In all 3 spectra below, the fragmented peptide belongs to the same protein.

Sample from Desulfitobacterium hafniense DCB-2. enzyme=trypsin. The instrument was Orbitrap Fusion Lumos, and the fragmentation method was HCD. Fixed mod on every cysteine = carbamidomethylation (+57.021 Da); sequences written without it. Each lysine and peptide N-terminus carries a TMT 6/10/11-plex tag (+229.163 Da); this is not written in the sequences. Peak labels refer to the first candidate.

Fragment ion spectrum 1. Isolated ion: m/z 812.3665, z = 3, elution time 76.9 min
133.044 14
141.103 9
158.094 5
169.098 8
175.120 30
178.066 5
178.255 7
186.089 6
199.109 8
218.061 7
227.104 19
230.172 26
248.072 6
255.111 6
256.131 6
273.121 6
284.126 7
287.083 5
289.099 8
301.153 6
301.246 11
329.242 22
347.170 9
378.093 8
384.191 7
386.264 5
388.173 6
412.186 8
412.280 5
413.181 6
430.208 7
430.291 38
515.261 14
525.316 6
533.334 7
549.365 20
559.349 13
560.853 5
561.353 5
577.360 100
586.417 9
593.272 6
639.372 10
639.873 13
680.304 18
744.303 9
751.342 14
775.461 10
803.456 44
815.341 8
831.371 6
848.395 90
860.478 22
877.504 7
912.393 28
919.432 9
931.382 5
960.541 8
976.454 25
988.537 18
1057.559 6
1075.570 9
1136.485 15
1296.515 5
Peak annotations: y1 +R (175.12) | y3 +GD (347.17) | y6 +SYM(+15.99) (744.30) | y7 +A (815.34) | y8 +P (912.39) | b1 +V (329.24) | b2 +T (430.29) | b3 +F (577.36) | b5 +PE (803.46) | b6 +G (860.48) | b7 +Q (988.54) | b8 +S (1075.57) | y1-NH3 (158.09) | y2-NH3 (273.12) | y4-CH4SO (430.21) | y5-CH4SO (593.27) | y6-CH4SO (680.30) | y7-CH4SO (751.34) | y8-CH4SO (848.40) | y9-CH4SO (919.43) | y10-CH4SO (976.45) | y11-CH4SO (1136.49) | y12-CH4SO (1296.52) | b2-H2O (412.28) | b3-H2O (559.35) | b8-H2O (1057.56) | a1 (301.25) | a3 (549.37) | a5 (775.46) | a7 (960.54) | int AP-CO (141.10) | int AP (169.10) | int GQ (186.09) | int PE-CO (199.11) | int CG (218.06) | int PE (227.10) | int SC (248.07) | int PAS (256.13) | int PEG (284.13) | int CGA (289.10) | int CCG (378.09) | int PEGQ (412.19) | imm. C(cam) (133.04) | cleaved tag (230.17)
Best hit: VTFPEGQSCCGAPASYM(+15.99)GDR
ID confidence: 99%
Not ruled out: -

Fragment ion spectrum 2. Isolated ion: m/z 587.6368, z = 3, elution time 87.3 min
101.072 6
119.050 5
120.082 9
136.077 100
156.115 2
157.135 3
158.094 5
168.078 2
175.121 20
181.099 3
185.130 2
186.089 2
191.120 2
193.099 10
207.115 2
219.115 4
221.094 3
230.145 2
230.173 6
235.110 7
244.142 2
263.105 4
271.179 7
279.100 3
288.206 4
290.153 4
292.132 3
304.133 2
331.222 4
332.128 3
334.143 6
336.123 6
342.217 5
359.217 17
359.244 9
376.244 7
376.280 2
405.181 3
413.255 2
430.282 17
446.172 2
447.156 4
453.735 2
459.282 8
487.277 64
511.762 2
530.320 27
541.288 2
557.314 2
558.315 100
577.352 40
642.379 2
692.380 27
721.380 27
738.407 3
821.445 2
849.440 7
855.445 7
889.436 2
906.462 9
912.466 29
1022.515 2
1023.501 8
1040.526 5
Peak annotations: y1 +R (175.12) | y2 +L (288.21) | y3 +A (359.24) | y4 +A (430.28) | y5 +F (577.35) | y6 +D (692.38) | y7 +Y (855.45) | y8 +G (912.47) | y9 +Q (1040.53) | b1 +E (359.22) | b2 +Q (487.28) | b3 +A (558.32) | b4 +Y (721.38) | b5 +Q (849.44) | b6 +G (906.46) | y1-NH3 (158.09) | y2-NH3 (271.18) | y3-NH3 (342.22) | y4-NH3 (413.26) | y9-H2O (1022.52) | y9-NH3 (1023.50) | y9-H2O++ (511.76) | b3-NH3 (541.29) | b6-NH3 (889.44) | a1 (331.22) | a2 (459.28) | a3 (530.32) | a5 (821.45) | int AL-CO (157.14) | int AL (185.13) | int QG (186.09) | int FA-CO (191.12) | int GY-CO (193.10) | int AY-CO (207.12) | int FA (219.12) | int GY (221.09) | int AY (235.11) | int DF (263.11) | int YD (279.10) | int FAA (290.15) | int YQ (292.13) | int DFA (334.14) | int GYD (336.12) | int DFAA (405.18) | imm. Q (101.07) | imm. F (120.08) | imm. Y (136.08) | cleaved tag (230.17)
Best hit: EQAYQGYDFAALR
ID confidence: 99%
Not ruled out: -

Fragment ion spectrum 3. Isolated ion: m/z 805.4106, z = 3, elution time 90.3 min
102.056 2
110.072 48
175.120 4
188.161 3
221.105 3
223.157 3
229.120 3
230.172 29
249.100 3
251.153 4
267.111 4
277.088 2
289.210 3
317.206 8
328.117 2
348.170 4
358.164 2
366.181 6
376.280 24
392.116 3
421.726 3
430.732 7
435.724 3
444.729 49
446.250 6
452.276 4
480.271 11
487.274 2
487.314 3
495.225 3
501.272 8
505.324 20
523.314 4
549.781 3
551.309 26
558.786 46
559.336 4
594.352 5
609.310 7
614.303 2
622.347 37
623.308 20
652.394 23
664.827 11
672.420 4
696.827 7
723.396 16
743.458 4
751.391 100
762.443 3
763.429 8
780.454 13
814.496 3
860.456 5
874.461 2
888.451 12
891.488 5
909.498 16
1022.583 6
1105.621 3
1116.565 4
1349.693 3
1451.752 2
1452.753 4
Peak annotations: y1 +K (376.28) | y2 +E (505.32) | y3 +F (652.39) | y4 +Q (780.45) | y5 +E (909.50) | y6 +I (1022.58) | b1 +S (317.21) | b2 +Y (480.27) | b3 +A (551.31) | b4 +A (622.35) | b5 +E (751.39) | b6 +H (888.45) | b6++ (444.73) | b7++ +L (501.27) | b8 +D (1116.57) | b8++ (558.79) | b9++ +E (623.31) | b10++ +M(+15.99) (696.83) | y2-H2O (487.31) | y4-H2O (762.44) | y4-NH3 (763.43) | y5-H2O (891.49) | y5-H2O++ (446.25) | y7-CH4SO (1105.62) | y9-CH4SO (1349.69) | b6-H2O++ (435.72) | b8-H2O++ (549.78) | b9-H2O++ (614.30) | a1 (289.21) | a2 (452.28) | a3 (523.31) | a4 (594.35) | a5 (723.40) | a6 (860.46) | int HL-CO (223.16) | int LD (229.12) | int EH-H2O (249.10) | int HL (251.15) | int EH (267.11) | int EM(+15.99) (277.09) | int LDE (358.16) | int HLD (366.18) | int DEM(+15.99) (392.12) | int EHLD (495.23) | imm. E (102.06) | imm. H (110.07) | cleaved tag (230.17)
Best hit: SYAAEHLDEM(+15.99)IEQFEK
ID confidence: 99%
Not ruled out: -

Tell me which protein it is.
4Fe-4S ferredoxin-type domain-containing protein (Dhaf_3083, B8G045).

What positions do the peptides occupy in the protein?
EQAYQGYDFAALR (35-47), SYAAEHLDEMIEQFEK (55-70), VTFPEGQSCCGAPASYMGDR (504-523).

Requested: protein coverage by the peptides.
Covered residues: 49/717 (7%).